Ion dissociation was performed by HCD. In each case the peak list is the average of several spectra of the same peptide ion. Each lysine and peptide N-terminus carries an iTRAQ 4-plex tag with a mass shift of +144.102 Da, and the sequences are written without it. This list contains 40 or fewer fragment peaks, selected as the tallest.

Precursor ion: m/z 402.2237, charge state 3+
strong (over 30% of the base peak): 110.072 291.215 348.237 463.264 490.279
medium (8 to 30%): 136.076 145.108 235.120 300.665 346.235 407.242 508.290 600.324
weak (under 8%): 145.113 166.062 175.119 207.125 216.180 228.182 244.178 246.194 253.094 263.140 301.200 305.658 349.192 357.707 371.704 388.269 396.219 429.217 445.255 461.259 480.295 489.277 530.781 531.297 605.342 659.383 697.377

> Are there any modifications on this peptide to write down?
Negative.

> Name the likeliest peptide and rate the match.
VYTPHDGK [99%]

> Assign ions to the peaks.
  348.237 y2
  463.264 y3
  490.279 b3-H2O
  110.072 immonium H
  291.215 y1
  145.108 intact tag
  508.290 b3
  600.324 y4
  136.076 immonium Y
  300.665 y4++
  235.120 PH internal
  407.242 b2
  244.178 b1
  429.217 b6++
  445.255 y3-H2O
  349.192 y5++
  697.377 y5
  216.180 a1
  480.295 a3
  371.704 b5++
  253.094 HD internal
  396.219 precursor-H2O+++
  207.125 PH-CO internal
  605.342 b4

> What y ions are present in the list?
y1, y2, y3, y4 and y5.

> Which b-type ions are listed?
b1, b2, b3, b4, b5 and b6.